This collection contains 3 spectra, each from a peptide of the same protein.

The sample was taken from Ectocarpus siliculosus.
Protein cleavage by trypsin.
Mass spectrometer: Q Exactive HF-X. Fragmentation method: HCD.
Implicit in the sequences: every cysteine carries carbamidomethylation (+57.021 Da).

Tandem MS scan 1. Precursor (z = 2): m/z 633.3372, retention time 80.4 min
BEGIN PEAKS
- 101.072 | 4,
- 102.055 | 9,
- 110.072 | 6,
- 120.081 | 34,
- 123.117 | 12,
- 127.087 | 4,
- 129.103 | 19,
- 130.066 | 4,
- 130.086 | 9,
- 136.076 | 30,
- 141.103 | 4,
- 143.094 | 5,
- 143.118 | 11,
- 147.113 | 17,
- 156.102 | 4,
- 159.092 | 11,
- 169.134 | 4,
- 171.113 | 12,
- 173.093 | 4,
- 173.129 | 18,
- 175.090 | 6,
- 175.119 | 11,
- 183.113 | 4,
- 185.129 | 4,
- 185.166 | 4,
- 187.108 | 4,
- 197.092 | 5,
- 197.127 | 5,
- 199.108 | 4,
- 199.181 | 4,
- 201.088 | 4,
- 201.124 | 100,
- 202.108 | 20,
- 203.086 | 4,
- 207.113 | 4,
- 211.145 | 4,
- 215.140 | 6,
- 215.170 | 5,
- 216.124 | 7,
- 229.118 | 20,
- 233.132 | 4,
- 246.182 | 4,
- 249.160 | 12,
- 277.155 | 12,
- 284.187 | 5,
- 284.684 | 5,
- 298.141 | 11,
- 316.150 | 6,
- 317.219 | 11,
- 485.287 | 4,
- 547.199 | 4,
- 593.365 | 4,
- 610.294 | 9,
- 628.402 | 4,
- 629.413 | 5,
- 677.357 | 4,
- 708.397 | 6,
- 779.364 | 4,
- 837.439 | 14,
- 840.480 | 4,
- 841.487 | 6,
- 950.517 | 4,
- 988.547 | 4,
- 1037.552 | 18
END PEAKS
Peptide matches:
1) DISLEDYIAVK: 0.99
Assigned peaks:
BEGIN PEAKS
- 101.072 | 4 [unassigned],
- 102.055 | 9 [imm. E],
- 110.072 | 6 [unassigned],
- 120.081 | 34 [unassigned],
- 123.117 | 12 [unassigned],
- 127.087 | 4 [unassigned],
- 129.103 | 19 [y1-18],
- 130.066 | 4 [unassigned],
- 130.086 | 9 [y1-17],
- 136.076 | 30 [imm. Y],
- 141.103 | 4 [unassigned],
- 143.094 | 5 [unassigned],
- 143.118 | 11 [int AV-28],
- 147.113 | 17 [y1],
- 156.102 | 4 [unassigned],
- 159.092 | 11 [unassigned],
- 169.134 | 4 [unassigned],
- 171.113 | 12 [int AV],
- 173.093 | 4 [unassigned],
- 173.129 | 18 [unassigned],
- 175.090 | 6 [unassigned],
- 175.119 | 11 [unassigned],
- 183.113 | 4 [unassigned],
- 185.129 | 4 [int IA],
- 185.166 | 4 [unassigned],
- 187.108 | 4 [unassigned],
- 197.092 | 5 [unassigned],
- 197.127 | 5 [unassigned],
- 199.108 | 4 [unassigned],
- 199.181 | 4 [unassigned],
- 201.088 | 4 [unassigned],
- 201.124 | 100 [a2],
- 202.108 | 20 [unassigned],
- 203.086 | 4 [unassigned],
- 207.113 | 4 [unassigned],
- 211.145 | 4 [unassigned],
- 215.140 | 6 [unassigned],
- 215.170 | 5 [unassigned],
- 216.124 | 7 [unassigned],
- 229.118 | 20 [b2],
- 233.132 | 4 [unassigned],
- 246.182 | 4 [y2],
- 249.160 | 12 [int YI-28],
- 277.155 | 12 [int YI],
- 284.187 | 5 [unassigned],
- 284.684 | 5 [unassigned],
- 298.141 | 11 [b3-18],
- 316.150 | 6 [b3],
- 317.219 | 11 [y3],
- 485.287 | 4 [unassigned],
- 547.199 | 4 [unassigned],
- 593.365 | 4 [y5],
- 610.294 | 9 [unassigned],
- 628.402 | 4 [unassigned],
- 629.413 | 5 [unassigned],
- 677.357 | 4 [unassigned],
- 708.397 | 6 [y6],
- 779.364 | 4 [unassigned],
- 837.439 | 14 [y7],
- 840.480 | 4 [unassigned],
- 841.487 | 6 [unassigned],
- 950.517 | 4 [y8],
- 988.547 | 4 [unassigned],
- 1037.552 | 18 [y9]
END PEAKS

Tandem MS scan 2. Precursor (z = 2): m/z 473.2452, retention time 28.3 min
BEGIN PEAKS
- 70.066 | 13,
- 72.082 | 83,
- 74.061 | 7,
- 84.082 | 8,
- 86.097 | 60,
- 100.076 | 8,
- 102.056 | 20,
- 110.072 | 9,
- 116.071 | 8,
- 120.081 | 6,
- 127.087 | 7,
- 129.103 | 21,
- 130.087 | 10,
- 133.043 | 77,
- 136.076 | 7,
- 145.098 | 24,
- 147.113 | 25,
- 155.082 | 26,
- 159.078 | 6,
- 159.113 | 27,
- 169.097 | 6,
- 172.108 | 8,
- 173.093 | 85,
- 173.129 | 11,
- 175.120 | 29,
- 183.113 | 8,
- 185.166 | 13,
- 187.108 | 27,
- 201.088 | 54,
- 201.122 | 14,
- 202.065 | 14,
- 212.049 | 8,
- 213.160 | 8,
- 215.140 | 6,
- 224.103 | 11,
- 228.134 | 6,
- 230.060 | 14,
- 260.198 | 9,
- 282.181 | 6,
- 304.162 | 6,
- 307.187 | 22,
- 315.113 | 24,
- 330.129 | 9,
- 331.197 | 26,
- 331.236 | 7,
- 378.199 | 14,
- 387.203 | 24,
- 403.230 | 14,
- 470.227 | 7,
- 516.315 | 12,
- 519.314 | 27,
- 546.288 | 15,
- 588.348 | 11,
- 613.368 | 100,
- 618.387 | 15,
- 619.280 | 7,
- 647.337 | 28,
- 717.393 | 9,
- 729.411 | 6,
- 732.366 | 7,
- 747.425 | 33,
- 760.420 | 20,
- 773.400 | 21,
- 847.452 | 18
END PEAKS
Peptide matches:
1) ATCPIVER: 0.99
Assigned peaks:
BEGIN PEAKS
- 70.066 | 13 [imm. P],
- 72.082 | 83 [imm. V],
- 74.061 | 7 [imm. T],
- 84.082 | 8 [unassigned],
- 86.097 | 60 [imm. L/I],
- 100.076 | 8 [unassigned],
- 102.056 | 20 [imm. E],
- 110.072 | 9 [unassigned],
- 116.071 | 8 [unassigned],
- 120.081 | 6 [unassigned],
- 127.087 | 7 [unassigned],
- 129.103 | 21 [unassigned],
- 130.087 | 10 [unassigned],
- 133.043 | 77 [imm. C(cam)],
- 136.076 | 7 [unassigned],
- 145.098 | 24 [a2],
- 147.113 | 25 [unassigned],
- 155.082 | 26 [b2-18],
- 159.078 | 6 [unassigned],
- 159.113 | 27 [unassigned],
- 169.097 | 6 [unassigned],
- 172.108 | 8 [unassigned],
- 173.093 | 85 [b2],
- 173.129 | 11 [unassigned],
- 175.120 | 29 [y1],
- 183.113 | 8 [unassigned],
- 185.166 | 13 [int IV-28],
- 187.108 | 27 [unassigned],
- 201.088 | 54 [unassigned],
- 201.122 | 14 [unassigned],
- 202.065 | 14 [unassigned],
- 212.049 | 8 [unassigned],
- 213.160 | 8 [int IV],
- 215.140 | 6 [unassigned],
- 224.103 | 11 [unassigned],
- 228.134 | 6 [unassigned],
- 230.060 | 14 [unassigned],
- 260.198 | 9 [unassigned],
- 282.181 | 6 [unassigned],
- 304.162 | 6 [y2],
- 307.187 | 22 [y5^2+],
- 315.113 | 24 [b3-18],
- 330.129 | 9 [unassigned],
- 331.197 | 26 [unassigned],
- 331.236 | 7 [unassigned],
- 378.199 | 14 [y6-18^2+],
- 387.203 | 24 [y6^2+],
- 403.230 | 14 [y3],
- 470.227 | 7 [unassigned],
- 516.315 | 12 [y4],
- 519.314 | 27 [unassigned],
- 546.288 | 15 [unassigned],
- 588.348 | 11 [unassigned],
- 613.368 | 100 [y5],
- 618.387 | 15 [unassigned],
- 619.280 | 7 [unassigned],
- 647.337 | 28 [unassigned],
- 717.393 | 9 [unassigned],
- 729.411 | 6 [unassigned],
- 732.366 | 7 [unassigned],
- 747.425 | 33 [unassigned],
- 760.420 | 20 [unassigned],
- 773.400 | 21 [y6],
- 847.452 | 18 [unassigned]
END PEAKS
Probably mixed in: VSLTTNPSK, charge 2, m/z 473.76; its peaks: 147.113 y1, 187.108 b2, 331.197 y3, 546.288 y5, 647.337 y6, 760.420 y7, 847.452 y8

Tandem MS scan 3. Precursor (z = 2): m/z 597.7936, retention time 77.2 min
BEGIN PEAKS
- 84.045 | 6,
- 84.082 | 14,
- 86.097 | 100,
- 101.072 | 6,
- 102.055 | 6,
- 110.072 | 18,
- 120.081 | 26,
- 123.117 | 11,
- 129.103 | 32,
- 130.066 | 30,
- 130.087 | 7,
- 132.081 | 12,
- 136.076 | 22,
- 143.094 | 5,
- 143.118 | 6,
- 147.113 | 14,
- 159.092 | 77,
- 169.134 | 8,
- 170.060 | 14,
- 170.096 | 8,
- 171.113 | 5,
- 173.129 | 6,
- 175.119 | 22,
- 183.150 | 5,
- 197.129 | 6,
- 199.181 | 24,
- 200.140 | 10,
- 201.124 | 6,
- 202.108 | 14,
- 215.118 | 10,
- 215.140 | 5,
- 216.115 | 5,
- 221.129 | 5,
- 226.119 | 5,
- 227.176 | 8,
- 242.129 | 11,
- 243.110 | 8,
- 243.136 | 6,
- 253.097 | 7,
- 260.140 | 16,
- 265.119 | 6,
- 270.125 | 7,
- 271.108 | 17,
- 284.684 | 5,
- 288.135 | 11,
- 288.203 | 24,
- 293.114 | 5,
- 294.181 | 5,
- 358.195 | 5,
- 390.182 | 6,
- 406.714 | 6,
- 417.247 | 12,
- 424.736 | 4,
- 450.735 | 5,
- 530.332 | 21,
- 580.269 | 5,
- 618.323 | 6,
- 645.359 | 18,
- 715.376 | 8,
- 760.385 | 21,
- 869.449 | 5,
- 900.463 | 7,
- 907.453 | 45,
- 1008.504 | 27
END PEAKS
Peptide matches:
1) WTFDDIEIR: 0.99
Assigned peaks:
BEGIN PEAKS
- 84.045 | 6 [imm. E-18],
- 84.082 | 14 [unassigned],
- 86.097 | 100 [imm. L/I],
- 101.072 | 6 [unassigned],
- 102.055 | 6 [imm. E],
- 110.072 | 18 [unassigned],
- 120.081 | 26 [imm. F],
- 123.117 | 11 [unassigned],
- 129.103 | 32 [unassigned],
- 130.066 | 30 [unassigned],
- 130.087 | 7 [unassigned],
- 132.081 | 12 [unassigned],
- 136.076 | 22 [unassigned],
- 143.094 | 5 [unassigned],
- 143.118 | 6 [unassigned],
- 147.113 | 14 [unassigned],
- 159.092 | 77 [imm. W],
- 169.134 | 8 [unassigned],
- 170.060 | 14 [unassigned],
- 170.096 | 8 [unassigned],
- 171.113 | 5 [unassigned],
- 173.129 | 6 [unassigned],
- 175.119 | 22 [y1],
- 183.150 | 5 [unassigned],
- 197.129 | 6 [unassigned],
- 199.181 | 24 [unassigned],
- 200.140 | 10 [unassigned],
- 201.124 | 6 [unassigned],
- 202.108 | 14 [unassigned],
- 215.118 | 10 [unassigned],
- 215.140 | 5 [int IE-28],
- 216.115 | 5 [unassigned],
- 221.129 | 5 [unassigned],
- 226.119 | 5 [unassigned],
- 227.176 | 8 [unassigned],
- 242.129 | 11 [unassigned],
- 243.110 | 8 [unassigned],
- 243.136 | 6 [int IE],
- 253.097 | 7 [unassigned],
- 260.140 | 16 [a2],
- 265.119 | 6 [unassigned],
- 270.125 | 7 [b2-18],
- 271.108 | 17 [unassigned],
- 284.684 | 5 [unassigned],
- 288.135 | 11 [b2],
- 288.203 | 24 [y2],
- 293.114 | 5 [unassigned],
- 294.181 | 5 [unassigned],
- 358.195 | 5 [unassigned],
- 390.182 | 6 [unassigned],
- 406.714 | 6 [unassigned],
- 417.247 | 12 [y3],
- 424.736 | 4 [unassigned],
- 450.735 | 5 [unassigned],
- 530.332 | 21 [y4],
- 580.269 | 5 [unassigned],
- 618.323 | 6 [unassigned],
- 645.359 | 18 [y5],
- 715.376 | 8 [unassigned],
- 760.385 | 21 [y6],
- 869.449 | 5 [unassigned],
- 900.463 | 7 [unassigned],
- 907.453 | 45 [y7],
- 1008.504 | 27 [y8]
END PEAKS

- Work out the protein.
  Small ribosomal subunit protein uS7 domain-containing protein (Esi_0046_0090, D7G1X8).

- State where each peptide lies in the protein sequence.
  WTFDDIEIR (52-60), DISLEDYIAVK (61-71), ATCPIVER (93-100).

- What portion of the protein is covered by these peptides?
  12%, that is 28 of 233 residues.